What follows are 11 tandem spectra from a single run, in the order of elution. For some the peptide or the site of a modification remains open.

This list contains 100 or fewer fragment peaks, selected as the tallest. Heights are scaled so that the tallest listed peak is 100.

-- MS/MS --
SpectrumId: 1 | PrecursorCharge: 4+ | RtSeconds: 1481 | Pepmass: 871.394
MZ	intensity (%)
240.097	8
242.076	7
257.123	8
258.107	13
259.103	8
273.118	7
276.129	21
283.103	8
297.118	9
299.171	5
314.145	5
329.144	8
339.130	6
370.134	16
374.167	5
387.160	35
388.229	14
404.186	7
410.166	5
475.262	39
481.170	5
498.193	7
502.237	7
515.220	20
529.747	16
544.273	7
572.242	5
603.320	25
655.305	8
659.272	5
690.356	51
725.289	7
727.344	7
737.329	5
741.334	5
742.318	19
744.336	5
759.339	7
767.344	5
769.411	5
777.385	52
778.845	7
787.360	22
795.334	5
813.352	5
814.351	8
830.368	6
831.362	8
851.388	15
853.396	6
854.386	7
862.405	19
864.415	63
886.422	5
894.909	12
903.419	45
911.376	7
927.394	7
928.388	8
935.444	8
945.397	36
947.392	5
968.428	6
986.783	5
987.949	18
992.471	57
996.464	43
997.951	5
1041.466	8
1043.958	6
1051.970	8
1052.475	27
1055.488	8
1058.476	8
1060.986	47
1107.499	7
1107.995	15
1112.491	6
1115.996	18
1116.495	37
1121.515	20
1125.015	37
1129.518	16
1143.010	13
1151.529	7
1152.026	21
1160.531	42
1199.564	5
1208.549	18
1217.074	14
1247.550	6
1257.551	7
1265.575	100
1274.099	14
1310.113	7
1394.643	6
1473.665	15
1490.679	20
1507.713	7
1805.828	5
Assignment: none found

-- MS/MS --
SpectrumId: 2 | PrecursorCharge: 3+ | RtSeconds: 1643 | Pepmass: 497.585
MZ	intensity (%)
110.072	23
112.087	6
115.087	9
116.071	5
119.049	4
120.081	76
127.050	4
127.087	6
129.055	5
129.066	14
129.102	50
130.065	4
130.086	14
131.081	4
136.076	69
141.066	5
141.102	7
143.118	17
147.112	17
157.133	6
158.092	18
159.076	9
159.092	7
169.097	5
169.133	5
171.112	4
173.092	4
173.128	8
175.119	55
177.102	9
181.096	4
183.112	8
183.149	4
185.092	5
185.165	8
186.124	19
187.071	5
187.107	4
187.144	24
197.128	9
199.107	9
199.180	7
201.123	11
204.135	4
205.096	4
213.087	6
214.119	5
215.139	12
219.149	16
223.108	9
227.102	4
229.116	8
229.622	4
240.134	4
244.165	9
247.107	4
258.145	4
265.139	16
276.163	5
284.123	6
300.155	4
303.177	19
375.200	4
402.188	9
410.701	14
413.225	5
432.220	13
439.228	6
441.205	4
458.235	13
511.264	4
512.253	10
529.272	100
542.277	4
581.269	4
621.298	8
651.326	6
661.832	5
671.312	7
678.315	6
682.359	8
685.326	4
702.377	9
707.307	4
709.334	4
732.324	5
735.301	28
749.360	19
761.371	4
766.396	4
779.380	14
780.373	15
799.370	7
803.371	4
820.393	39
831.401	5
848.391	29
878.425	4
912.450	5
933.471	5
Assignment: YDREGNLLPEGAR via the M+1 peak
Match probability: 99%
Intensity explained: 35% | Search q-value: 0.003 | Species: Phaeodactylum tricornutum
Annotated peaks:
y1+: 175.119
y3+: 303.177
y4+: 432.220
y5+: 529.272
y5++: 265.139
b6+: 735.301
b7+: 848.391
y1-NH3+: 158.092
y5-H2O+: 511.264
a6+: 707.307
a7+: 820.393
PEG internal: 284.123
imm R-NH3: 112.087
imm Y: 136.076

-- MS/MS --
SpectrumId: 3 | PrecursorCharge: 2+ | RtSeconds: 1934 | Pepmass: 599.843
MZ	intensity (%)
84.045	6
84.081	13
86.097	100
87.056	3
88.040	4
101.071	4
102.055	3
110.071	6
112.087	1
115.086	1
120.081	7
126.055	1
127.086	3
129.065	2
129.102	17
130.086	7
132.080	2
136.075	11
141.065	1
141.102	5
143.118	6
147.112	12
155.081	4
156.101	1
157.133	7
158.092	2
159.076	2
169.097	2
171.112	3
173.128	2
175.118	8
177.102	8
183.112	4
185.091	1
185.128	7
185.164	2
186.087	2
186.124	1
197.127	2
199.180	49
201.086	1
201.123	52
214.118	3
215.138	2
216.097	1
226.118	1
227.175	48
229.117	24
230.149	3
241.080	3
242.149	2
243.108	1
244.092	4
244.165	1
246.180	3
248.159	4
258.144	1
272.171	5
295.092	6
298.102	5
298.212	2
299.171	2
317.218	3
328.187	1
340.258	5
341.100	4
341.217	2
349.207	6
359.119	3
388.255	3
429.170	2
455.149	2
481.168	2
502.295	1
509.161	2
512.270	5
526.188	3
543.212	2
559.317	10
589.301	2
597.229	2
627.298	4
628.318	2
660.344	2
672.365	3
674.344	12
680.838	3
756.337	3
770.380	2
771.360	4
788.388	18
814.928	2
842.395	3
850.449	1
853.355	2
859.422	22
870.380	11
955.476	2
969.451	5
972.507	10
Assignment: ILIANN(+0.98)GNAAVK
Match probability: 99%
Intensity explained: 57% | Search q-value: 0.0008 | Species: Phaeodactylum tricornutum
Annotated peaks:
y1+: 147.112
y2+: 246.180
y3+: 317.218
y4+: 388.255
y5+: 502.295
y6+: 559.317
y7+: 674.344
y8+: 788.388
y9+: 859.422
y10+: 972.507
b2+: 227.175
b3+: 340.258
y1-H2O+: 129.102
y1-NH3+: 130.086
y8-NH3+: 771.360
y9-NH3+: 842.395
y10-NH3+: 955.476
a2+: 199.180
AV-CO internal: 143.118
IA-CO internal: 157.133
AN-CO internal: 158.092
AV internal: 171.112
IA internal: 185.128
AN internal: 186.087
AAV internal: 242.149
GNA internal: 243.108
LIA internal: 298.212
IAN internal: 299.171
imm K-NH3: 84.081
imm L/I: 86.097
imm N: 87.056

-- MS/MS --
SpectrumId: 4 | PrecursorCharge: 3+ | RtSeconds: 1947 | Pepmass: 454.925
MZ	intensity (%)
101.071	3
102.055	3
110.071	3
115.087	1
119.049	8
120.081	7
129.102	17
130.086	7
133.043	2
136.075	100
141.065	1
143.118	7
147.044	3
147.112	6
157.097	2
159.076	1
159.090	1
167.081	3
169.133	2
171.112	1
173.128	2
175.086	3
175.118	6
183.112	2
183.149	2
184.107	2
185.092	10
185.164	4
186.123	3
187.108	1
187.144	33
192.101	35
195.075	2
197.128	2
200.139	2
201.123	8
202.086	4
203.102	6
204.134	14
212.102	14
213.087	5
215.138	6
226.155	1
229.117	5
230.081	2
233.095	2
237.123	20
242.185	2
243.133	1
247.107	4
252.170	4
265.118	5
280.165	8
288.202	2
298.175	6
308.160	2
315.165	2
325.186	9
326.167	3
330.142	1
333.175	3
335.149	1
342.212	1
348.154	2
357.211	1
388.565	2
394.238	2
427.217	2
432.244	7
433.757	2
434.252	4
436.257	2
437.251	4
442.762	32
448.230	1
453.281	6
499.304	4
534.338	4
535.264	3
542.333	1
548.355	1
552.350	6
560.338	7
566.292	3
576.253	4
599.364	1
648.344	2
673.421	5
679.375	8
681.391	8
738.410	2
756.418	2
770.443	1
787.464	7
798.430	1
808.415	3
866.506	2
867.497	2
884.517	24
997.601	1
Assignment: YTTLPNLKVEGK
Match probability: 99%
Intensity explained: 68% | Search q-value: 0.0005 | Species: Phaeodactylum tricornutum
Annotated peaks:
y1+: 147.112
y2+: 204.134
y3+: 333.175
y4+: 432.244
y5+: 560.338
y6+: 673.421
y7+: 787.464
y7++: 394.238
y8+: 884.517
y8++: 442.762
y9+: 997.601
y9++: 499.304
b2+: 265.118
y1-H2O+: 129.102
y1-NH3+: 130.086
y2-H2O+: 186.123
y2-NH3+: 187.108
y3-H2O+: 315.165
y5-H2O+: 542.333
y7-NH3+: 770.443
y8-H2O+: 866.506
y8-NH3+: 867.497
y8-H2O++: 433.757
y8-NH3++: 434.252
b2-H2O+: 247.107
b3-H2O+: 348.154
a2+: 237.123
PN-CO internal: 184.107
TT-H2O internal: 185.092
TL-CO internal: 187.144
TL-H2O internal: 197.128
VE-CO internal: 201.123
TT internal: 203.102
PN internal: 212.102
TL internal: 215.138
VE internal: 229.117
LK internal: 242.185
LPN internal: 325.186
KVE internal: 357.211
PNLK internal: 453.281
PNLKV internal: 552.350
PNLKVE internal: 681.391
imm E: 102.055
imm Y: 136.075

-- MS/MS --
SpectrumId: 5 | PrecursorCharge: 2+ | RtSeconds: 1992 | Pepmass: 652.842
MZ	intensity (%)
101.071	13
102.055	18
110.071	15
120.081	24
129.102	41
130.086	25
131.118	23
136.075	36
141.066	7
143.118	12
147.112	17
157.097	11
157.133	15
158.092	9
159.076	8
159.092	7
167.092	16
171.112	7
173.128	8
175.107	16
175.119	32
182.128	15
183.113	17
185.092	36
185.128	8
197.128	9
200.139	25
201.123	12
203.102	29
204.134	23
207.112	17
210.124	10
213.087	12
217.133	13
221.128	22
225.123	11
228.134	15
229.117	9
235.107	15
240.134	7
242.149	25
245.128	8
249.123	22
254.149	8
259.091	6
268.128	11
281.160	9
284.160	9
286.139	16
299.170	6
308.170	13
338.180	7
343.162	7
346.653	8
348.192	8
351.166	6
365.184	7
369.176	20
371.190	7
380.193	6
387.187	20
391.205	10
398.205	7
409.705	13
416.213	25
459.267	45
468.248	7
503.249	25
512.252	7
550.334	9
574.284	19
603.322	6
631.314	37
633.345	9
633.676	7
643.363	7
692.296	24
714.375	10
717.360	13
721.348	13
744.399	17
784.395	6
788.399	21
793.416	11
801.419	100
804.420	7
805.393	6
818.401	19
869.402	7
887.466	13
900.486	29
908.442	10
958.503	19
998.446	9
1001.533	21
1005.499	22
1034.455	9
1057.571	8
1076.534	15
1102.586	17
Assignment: QVAPDQDIVYR via the M+1 peak
Match probability: 80%
Also possible: another sequence or form (prob. 20%)
Annotated peaks:
y1+: 175.119
y2+: 338.180
y4+: 550.334
y6+: 793.416
y7+: 908.442
y8+: 1005.499
y8++: 503.249
y9+: 1076.534
b2+: 228.134
b3+: 299.170
y1-NH3+: 158.092
b2-H2O+: 210.124
b3-H2O+: 281.160
a1+: 101.071
a2+: 200.139
imm Y: 136.075

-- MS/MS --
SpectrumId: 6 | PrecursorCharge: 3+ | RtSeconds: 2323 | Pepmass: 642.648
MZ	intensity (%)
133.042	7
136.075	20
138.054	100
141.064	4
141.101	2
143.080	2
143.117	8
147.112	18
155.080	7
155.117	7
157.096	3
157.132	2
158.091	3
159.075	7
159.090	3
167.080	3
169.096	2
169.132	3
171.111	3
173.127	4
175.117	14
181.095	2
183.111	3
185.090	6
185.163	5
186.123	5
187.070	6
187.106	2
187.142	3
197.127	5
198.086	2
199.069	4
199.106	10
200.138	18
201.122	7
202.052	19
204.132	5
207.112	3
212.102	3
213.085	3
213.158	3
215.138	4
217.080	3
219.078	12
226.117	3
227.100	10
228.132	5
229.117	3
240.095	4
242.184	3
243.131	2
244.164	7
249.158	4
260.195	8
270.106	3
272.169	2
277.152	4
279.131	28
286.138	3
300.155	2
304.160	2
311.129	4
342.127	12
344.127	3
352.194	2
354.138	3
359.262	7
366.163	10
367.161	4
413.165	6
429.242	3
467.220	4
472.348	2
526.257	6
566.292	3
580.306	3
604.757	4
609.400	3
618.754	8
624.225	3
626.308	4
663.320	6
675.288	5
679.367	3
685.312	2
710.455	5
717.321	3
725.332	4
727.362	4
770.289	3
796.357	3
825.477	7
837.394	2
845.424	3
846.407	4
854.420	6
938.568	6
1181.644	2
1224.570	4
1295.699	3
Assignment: AM(+15.99)PEDANNELDTHIVLK
Match probability: 90%
Intensity explained: 15% | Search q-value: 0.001 | Species: Phaeodactylum tricornutum
Annotated peaks:
y1+: 147.112
y2+: 260.195
y3+: 359.262
y4+: 472.348
y5+: 609.400
y6+: 710.455
y7+: 825.477
y8+: 938.568
y10+: 1181.644
y11+: 1295.699
y15++: 854.420
b2+: 219.078
y2-H2O+: 242.184
y15-H2O++: 845.424
b2-CH4SO+: 155.080

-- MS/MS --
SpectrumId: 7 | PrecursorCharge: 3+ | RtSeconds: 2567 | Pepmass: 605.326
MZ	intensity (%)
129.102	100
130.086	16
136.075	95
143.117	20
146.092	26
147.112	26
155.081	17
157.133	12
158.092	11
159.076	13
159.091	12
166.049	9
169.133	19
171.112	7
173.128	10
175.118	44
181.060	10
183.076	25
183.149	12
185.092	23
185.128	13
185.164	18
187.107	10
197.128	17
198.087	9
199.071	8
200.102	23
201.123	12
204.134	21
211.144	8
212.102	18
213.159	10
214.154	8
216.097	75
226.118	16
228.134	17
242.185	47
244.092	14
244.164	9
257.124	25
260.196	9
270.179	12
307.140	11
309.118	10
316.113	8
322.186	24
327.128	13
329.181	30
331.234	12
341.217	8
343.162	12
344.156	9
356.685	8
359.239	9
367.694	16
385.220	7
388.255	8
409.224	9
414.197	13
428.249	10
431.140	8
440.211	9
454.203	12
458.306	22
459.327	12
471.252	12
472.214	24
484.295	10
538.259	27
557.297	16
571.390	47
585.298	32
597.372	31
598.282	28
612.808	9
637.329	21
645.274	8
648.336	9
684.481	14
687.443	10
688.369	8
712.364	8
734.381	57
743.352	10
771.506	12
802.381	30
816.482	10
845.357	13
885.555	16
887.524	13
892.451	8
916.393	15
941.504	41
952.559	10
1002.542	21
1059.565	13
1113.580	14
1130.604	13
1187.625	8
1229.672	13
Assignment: (+57.02)-AQSQIVQDAEDIKALK
Match probability: 70%
Also possible: another sequence or form (prob. 30%)
Annotated peaks:
y1+: 147.112
y2+: 260.196
y3+: 331.234
y4+: 459.327
y6+: 687.443
y7+: 816.482
y8+: 887.524
y9+: 1002.542
y10+: 1130.604
y11+: 1229.672
b2+: 257.124
b3+: 344.156
b4+: 472.214
b5+: 585.298
y1-H2O+: 129.102
y1-NH3+: 130.086
y2-H2O+: 242.185
y10-NH3+: 1113.580
y10-NH3++: 557.297
b3-NH3+: 327.128
b4-H2O+: 454.203

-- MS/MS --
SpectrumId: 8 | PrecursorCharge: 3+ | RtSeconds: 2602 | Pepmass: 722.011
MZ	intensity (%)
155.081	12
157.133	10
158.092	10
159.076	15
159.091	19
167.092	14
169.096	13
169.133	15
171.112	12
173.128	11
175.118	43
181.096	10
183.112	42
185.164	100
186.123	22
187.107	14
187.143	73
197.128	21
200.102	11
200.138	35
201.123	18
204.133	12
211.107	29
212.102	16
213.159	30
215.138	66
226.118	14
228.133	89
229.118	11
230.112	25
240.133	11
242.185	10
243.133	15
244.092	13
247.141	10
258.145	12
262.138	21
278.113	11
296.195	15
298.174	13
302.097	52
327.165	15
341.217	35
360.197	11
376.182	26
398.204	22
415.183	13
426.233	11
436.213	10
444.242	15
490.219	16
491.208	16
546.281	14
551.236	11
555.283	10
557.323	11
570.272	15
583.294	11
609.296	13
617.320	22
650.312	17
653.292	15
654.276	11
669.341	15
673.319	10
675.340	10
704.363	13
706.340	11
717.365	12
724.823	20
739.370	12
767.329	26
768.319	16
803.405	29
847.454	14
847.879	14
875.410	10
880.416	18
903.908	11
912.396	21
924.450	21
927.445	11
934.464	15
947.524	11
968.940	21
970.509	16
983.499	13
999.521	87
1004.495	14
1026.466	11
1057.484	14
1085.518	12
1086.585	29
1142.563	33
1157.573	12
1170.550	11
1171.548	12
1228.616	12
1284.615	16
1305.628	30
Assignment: LNLEDN(+0.98)DRDVVINYNNDK
Match probability: 90%
Intensity explained: 20% | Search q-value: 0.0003 | Species: Phaeodactylum tricornutum
Annotated peaks:
y2+: 262.138
y3+: 376.182
y4+: 490.219
y5+: 653.292
y6+: 767.329
y7+: 880.416
y11++: 675.340
y14++: 847.879
y15++: 912.396
y16++: 968.940
b2+: 228.133
b3+: 341.217
b11+: 1284.615
b2-NH3+: 211.107
a2+: 200.138

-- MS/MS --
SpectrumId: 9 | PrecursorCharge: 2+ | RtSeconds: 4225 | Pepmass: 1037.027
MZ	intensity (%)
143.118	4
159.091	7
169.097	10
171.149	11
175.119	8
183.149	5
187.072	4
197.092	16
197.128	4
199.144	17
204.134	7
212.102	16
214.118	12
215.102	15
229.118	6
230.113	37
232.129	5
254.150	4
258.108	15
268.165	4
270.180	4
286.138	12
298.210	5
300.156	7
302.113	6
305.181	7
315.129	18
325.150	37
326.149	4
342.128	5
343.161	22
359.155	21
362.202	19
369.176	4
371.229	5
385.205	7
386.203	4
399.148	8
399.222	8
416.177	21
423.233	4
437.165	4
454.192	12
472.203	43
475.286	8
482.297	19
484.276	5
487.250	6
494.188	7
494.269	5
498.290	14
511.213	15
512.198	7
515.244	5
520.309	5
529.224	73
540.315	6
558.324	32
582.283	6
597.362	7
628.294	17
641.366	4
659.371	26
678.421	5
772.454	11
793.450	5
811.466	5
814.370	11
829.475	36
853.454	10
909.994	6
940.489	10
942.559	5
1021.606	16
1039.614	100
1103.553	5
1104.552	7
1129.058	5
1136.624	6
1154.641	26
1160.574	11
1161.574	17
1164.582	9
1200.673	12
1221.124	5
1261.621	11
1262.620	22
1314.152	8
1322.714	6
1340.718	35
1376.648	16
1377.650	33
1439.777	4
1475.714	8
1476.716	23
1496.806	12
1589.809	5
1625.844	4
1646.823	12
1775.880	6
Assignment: not identified

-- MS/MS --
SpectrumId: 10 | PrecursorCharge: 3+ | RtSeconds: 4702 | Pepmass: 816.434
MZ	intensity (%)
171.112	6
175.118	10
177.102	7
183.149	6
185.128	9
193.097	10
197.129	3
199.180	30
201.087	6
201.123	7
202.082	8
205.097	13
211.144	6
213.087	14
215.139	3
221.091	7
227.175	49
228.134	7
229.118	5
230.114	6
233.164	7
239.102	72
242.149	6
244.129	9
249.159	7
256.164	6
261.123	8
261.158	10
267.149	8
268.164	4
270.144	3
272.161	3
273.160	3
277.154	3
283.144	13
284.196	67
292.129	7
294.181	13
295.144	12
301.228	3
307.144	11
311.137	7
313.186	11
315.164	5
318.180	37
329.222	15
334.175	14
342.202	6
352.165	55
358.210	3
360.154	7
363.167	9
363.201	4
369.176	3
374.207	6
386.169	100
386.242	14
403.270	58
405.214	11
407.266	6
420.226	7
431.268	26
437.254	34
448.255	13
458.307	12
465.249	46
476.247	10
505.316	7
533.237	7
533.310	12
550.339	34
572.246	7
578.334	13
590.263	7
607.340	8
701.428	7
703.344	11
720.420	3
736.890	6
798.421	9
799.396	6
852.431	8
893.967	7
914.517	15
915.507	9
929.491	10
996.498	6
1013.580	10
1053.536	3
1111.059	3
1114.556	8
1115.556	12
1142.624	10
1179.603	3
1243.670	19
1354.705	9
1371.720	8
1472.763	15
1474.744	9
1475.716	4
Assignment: AALGYIASNLTQTEVGHLAELFK via the M+1 peak
Match probability: 80%
Also possible: AALGYIASN(+0.98)LTQTEVGHLAELFK (prob. 5%)
A deamidated peptide is hard to tell from a heavier isotope of the unmodified one.
Species: Phaeodactylum tricornutum
Annotated peaks for the leading candidate:
y2+: 294.181
y3+: 407.266
y5+: 607.340
y6+: 720.420
y8+: 914.517
y9+: 1013.580
y10+: 1142.624
y11+: 1243.670
y12+: 1371.720
y13+: 1472.763
y13++: 736.890
y16++: 893.967
y17++: 929.491
b3+: 256.164
b4+: 313.186
b5+: 476.247
y2-NH3+: 277.154
y12-NH3+: 1354.705
y22-NH3++: 1179.603
a5+: 448.255

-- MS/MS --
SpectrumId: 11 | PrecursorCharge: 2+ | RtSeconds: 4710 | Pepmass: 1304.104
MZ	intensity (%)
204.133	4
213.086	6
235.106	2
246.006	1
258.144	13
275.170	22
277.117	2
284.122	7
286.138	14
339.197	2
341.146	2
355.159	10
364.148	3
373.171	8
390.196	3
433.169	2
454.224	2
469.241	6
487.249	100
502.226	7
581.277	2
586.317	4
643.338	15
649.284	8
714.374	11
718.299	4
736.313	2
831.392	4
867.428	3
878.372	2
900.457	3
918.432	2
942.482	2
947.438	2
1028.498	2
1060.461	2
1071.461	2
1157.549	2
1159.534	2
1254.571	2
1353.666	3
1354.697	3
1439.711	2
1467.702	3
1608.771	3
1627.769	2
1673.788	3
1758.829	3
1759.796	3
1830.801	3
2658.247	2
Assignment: (+57.02)-DISFESLSGM(+15.99)NPVEQWAGVPDAGK
Match probability: 65%
Also possible: D(+57.02)ISFESLSGM(+15.99)NPVEQWAGVPDAGK (prob. 10%); another sequence or form (prob. 25%)
The site of the modification is ambiguous.
Annotated peaks for the leading candidate:
y2+: 204.133
y3+: 275.170
y4+: 390.196
y5+: 487.249
y6+: 586.317
y7+: 643.338
y8+: 714.374
y9+: 900.457
y11+: 1157.549
y13+: 1353.666
y14+: 1467.702
b2+: 286.138
b3+: 373.171
b5+: 649.284
b6+: 736.313
y5-H2O+: 469.241
b3-H2O+: 355.159
b4-H2O+: 502.226
b6-H2O+: 718.299
b7-H2O+: 831.392
a2+: 258.144
PD internal: 213.086
SF internal: 235.106
FE internal: 277.117
PDA internal: 284.122
PDAG internal: 341.146
SFE internal: 364.148

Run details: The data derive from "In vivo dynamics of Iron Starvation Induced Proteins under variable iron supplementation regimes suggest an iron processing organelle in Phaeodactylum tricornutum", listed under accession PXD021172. Taxonomy: Phaeodactylum tricornutum. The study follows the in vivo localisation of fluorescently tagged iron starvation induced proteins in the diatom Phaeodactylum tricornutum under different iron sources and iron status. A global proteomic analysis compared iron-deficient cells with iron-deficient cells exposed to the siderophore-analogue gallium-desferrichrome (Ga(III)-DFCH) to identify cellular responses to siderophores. Conditions of this sample: material: cells. Proteins were subjected to digestion with trypsin. These spectra were measured on Q Exactive Plus.